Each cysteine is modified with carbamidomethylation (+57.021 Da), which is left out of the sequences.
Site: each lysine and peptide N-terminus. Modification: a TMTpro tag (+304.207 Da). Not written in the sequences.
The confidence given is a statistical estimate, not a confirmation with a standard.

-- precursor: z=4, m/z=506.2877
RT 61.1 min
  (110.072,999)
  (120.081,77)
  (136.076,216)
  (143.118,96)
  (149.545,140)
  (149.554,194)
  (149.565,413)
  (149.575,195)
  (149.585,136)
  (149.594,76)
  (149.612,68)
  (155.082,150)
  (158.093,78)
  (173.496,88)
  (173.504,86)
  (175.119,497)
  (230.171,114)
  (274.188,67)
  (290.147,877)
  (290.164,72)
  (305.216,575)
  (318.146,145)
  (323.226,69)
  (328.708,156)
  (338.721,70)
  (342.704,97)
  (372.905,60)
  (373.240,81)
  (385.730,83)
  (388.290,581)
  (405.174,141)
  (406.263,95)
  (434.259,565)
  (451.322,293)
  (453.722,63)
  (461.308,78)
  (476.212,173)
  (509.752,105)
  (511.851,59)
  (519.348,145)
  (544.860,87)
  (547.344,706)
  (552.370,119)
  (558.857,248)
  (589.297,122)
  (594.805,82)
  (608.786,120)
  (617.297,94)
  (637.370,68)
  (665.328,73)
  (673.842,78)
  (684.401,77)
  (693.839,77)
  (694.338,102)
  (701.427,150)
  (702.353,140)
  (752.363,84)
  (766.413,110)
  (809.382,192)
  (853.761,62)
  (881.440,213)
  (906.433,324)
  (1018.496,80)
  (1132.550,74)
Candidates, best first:
* EIHKPGYLAN(deam)DR, 99%
PTMs: deamidation on N10
Elemental formula: C78[13C]14H146N20[15N]4O26
Monoisotopic mass: 2021.1191 Da
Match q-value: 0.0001
Source protein: Radixin (Rdx, P26043)
Peaks accounted for:
  (110.072,999) (Imm-H)
  (120.081,77) (?)
  (136.076,216) (Imm-Y)
  (143.118,96) (?)
  (149.545,140) (?)
  (149.554,194) (?)
  (149.565,413) (?)
  (149.575,195) (?)
  (149.585,136) (?)
  (149.594,76) (?)
  (149.612,68) (?)
  (155.082,150) (int PG)
  (158.093,78) (y1-NH3)
  (173.496,88) (?)
  (173.504,86) (?)
  (175.119,497) (y1)
  (230.171,114) (?)
  (274.188,67) (?)
  (290.147,877) (y2)
  (290.164,72) (?)
  (305.216,575) (tag ion)
  (318.146,145) (int PGY)
  (323.226,69) (?)
  (328.708,156) (?)
  (338.721,70) (?)
  (342.704,97) (b3++)
  (372.905,60) (b4+++)
  (373.240,81) (b4+++ iso1)
  (385.730,83) (?)
  (388.290,581) (?)
  (405.174,141) (y3)
  (406.263,95) (a1)
  (434.259,565) (b1)
  (451.322,293) (?)
  (453.722,63) (y8++)
  (461.308,78) (?)
  (476.212,173) (y4)
  (509.752,105) (?)
  (511.851,59) (?)
  (519.348,145) (a2)
  (544.860,87) (?)
  (547.344,706) (b2)
  (552.370,119) (?)
  (558.857,248) (b4++)
  (589.297,122) (y5)
  (594.805,82) (?)
  (608.786,120) (?)
  (617.297,94) (int PGYLAN(deam))
  (637.370,68) (?)
  (665.328,73) (?)
  (673.842,78) (?)
  (684.401,77) (b3)
  (693.839,77) (?)
  (694.338,102) (?)
  (701.427,150) (?)
  (702.353,140) (?)
  (752.363,84) (y6)
  (766.413,110) (?)
  (809.382,192) (y7)
  (853.761,62) (?)
  (881.440,213) (?)
  (906.433,324) (y8)
  (1018.496,80) (?)
  (1132.550,74) (?)

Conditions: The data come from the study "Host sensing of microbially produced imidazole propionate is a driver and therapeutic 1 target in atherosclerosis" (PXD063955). The sample comes from Mus musculus. Digestion: trypsin. The spectra come from Orbitrap Fusion, and fragmentation was by HCD.